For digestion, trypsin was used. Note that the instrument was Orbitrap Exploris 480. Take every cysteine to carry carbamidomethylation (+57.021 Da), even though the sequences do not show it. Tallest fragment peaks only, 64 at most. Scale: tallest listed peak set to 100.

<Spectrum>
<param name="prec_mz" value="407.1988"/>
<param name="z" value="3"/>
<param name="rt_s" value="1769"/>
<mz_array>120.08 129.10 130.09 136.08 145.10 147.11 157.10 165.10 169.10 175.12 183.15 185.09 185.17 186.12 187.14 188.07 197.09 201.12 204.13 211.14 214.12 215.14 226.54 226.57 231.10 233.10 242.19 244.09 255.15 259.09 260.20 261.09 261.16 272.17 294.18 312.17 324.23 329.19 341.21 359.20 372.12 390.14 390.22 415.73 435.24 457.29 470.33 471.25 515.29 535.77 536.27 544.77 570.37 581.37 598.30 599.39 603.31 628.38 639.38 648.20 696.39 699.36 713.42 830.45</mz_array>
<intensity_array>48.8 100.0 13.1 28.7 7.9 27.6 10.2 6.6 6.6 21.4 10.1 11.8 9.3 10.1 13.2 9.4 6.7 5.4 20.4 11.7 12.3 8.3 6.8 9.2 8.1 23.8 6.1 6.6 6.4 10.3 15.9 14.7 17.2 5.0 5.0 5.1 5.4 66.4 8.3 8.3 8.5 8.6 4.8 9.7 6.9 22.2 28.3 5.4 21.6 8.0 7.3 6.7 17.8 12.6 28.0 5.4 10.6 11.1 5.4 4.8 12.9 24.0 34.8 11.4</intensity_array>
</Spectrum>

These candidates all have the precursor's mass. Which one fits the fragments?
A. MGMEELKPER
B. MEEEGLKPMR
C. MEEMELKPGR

C - MEEMELKPGR.

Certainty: 99%
Fragment matches: 329.19 y_3, 233.10 a_2, 457.29 y_4, 175.12 y_1, 570.37 y_5, 261.09 b_2, 830.45 y_7, 415.73 y_7++, 390.14 b_3, 372.12 b_3-H2O, 341.21 y_6-H2O++, 535.77 y_9-H2O++, 536.27 y_9-NH3++, 544.77 y_9++, 165.10 y_3++, 471.25 y_8-H2O++, 312.17 y_3-NH3